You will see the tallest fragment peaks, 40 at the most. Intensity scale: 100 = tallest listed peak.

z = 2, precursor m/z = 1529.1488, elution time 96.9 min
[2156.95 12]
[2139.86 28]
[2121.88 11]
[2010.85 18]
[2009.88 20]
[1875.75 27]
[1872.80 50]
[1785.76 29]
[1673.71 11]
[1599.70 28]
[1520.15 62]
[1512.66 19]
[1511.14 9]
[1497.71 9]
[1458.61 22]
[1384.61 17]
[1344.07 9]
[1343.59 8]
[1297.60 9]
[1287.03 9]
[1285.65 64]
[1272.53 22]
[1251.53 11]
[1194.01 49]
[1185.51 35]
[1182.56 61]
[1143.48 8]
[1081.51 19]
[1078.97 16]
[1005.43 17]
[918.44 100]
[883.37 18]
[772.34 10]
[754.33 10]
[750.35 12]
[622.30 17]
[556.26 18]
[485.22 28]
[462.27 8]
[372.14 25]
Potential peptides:
1. (+42.01)-AEELADTEFHSGESGASDTYPAQC(+57.02)SSLR [very strong, 99%]
Modified residues: acetylation on the N-terminus and carbamidomethylation on C24 | Chemical formula: C126H189N35O52S | Theoretical neutral mass: 3056.2942 Da | Precursor mass error: -3.6 ppm | Share of listed intensity explained: 83% | Bonds covered: 18 of 27 | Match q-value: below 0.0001 | Protein's organism: Nematostella vectensis | Measured neutral mass: 3056.283 Da | Order not fixed by the main ion series: A1-E3, G12-E13, G15-A16, S17-D18, P21-A22, S25-R28
Assignments: 462.27 y4, 622.30 y5, 750.35 y6, 918.44 y8, 1081.51 y9, 1182.56 y10, 1384.61 y12, 1512.66 y14, 1599.70 y15, 1785.76 y17, 1872.80 y18, 1005.43 y19++, 2156.95 y20, 1078.97 y20++, 1143.48 y21++, 1194.01 y22++, 1251.53 y23++, 1343.59 y25++, 372.14 b3, 485.22 b4, 556.26 b5, 772.34 b7, 1185.51 b10, 1272.53 b11, 1458.61 b13, 1673.71 b16, 1875.75 b18, 2139.86 b20, 754.33 b7-H2O, 883.37 b8-H2O, 1520.15 precursor-H2O++

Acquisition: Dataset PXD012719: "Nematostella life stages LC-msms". Species sampled: Nematostella vectensis. Enzyme used for proteolysis: trypsin. Instrument and fragmentation method: Q Exactive, HCD.